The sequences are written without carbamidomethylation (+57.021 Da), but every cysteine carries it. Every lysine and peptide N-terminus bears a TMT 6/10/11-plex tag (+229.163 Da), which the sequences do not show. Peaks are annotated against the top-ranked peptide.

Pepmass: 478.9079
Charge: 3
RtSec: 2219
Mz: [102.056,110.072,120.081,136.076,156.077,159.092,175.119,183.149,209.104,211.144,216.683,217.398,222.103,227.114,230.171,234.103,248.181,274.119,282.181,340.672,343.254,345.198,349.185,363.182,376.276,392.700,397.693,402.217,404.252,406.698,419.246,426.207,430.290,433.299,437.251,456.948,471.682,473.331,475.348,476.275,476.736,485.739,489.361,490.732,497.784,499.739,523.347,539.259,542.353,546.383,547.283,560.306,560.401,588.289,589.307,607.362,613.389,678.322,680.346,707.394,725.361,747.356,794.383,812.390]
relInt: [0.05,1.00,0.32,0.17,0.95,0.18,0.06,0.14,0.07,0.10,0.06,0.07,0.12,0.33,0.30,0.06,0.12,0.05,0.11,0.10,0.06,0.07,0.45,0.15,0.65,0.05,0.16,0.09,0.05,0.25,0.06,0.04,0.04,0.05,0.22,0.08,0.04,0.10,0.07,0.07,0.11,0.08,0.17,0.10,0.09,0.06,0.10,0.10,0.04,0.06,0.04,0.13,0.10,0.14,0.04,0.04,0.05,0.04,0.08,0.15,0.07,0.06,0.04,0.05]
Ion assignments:
mz,ion
110.072,immonium H
156.077,y1
159.092,immonium W
183.149,int(PI-CO)
209.104,y2-H2O
211.144,int(PI)
227.114,y2
230.171,cleaved tag
274.119,int(SW)
282.181,int(PIA)
345.198,b1
363.182,b4^2
397.693,b5-H2O^2
402.217,b2
406.698,b5^2
437.251,y4
490.732,b6-H2O^2
499.739,b6^2
539.259,b7-H2O^2
560.306,a3
725.361,b4
794.383,b5-H2O
812.390,b5
Hits:
1. DGWHSWPIAH 0.99
Formula: C65[13C]4H92N17[15N]O16
Intensity explained: 52%
Bond coverage: 7 of 9
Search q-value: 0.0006
Peptide ends: one end was not made by the enzyme
Order taken from the database: W3-H4, P7-I8

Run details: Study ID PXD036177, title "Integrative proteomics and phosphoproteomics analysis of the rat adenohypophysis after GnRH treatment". The sample was taken from Rattus norvegicus. Sample conditions: material: adenohypophysis; multiplexed conditions: negative control and GnRH (gonadorelin) treated. The proteins had been digested by trypsin. The fragmentation method was HCD, and the measurements were made on Q Exactive HF.